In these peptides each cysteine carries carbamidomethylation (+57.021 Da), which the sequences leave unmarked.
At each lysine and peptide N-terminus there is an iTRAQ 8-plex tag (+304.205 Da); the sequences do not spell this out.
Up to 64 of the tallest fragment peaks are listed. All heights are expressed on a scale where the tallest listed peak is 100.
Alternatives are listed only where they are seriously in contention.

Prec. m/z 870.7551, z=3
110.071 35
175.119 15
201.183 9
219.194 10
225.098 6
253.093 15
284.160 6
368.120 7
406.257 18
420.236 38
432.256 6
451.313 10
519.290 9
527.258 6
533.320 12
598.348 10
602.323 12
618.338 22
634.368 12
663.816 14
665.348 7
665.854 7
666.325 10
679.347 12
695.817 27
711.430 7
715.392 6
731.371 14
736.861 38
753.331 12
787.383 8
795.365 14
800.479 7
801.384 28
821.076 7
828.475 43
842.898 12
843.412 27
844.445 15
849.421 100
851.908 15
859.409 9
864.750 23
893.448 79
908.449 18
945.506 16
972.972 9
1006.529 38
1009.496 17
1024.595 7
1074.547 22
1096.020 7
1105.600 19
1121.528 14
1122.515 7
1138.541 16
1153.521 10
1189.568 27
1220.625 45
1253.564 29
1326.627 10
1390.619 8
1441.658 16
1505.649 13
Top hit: DLTSGDIVDHDETLEM(+15.99)SGSIR (almost certain, 99%)
Elemental formula: C100[13C]7H176N29[15N]O43S; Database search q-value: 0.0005; From protein: Prolyl endopeptidase (PHATRDRAFT_24161, B7GEE0); Organism: Phaeodactylum tricornutum; Order not shown by the fragments: S4-D6, G18-I20
Marked peaks: immonium H (110.071) | y1 (175.119) | int DH-28 (225.098) | int DH (253.093) | int DHD (368.120) | b1 (420.236) | y4 (432.256) | y5 (519.290) | b2 (533.320) | y6-64 (602.323) | b3 (634.368) | y12-64^2+ (663.816) | y6 (666.325) | b10^2+ (679.347) | y12^2+ (695.817) | y7-64 (731.371) | b11^2+ (736.861) | y13^2+ (753.331) | y7 (795.365) | b12^2+ (801.384) | b13-18^2+ (842.898) | y8-64 (844.445) | precursor-64^3+ (849.421) | b13^2+ (851.908) | y15^2+ (859.409) | precursor-18^3+ (864.750) | b6 (893.448) | y8 (908.449) | b15^2+ (972.972) | b7 (1006.529) | y9 (1009.496) | y10-64 (1074.547) | y20^2+ (1096.020) | b8 (1105.600) | y10-17 (1121.528) | y10 (1138.541) | y11-64 (1189.568) | b9 (1220.625) | y11 (1253.564) | y12-64 (1326.627) | y12 (1390.619) | y13-64 (1441.658) | y13 (1505.649)

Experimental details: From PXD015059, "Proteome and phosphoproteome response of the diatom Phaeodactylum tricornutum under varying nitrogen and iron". The origin of the sample is Phaeodactylum tricornutum. Sample details: material: cells. The digest was prepared with trypsin. MS instrument: LTQ Orbitrap Velos.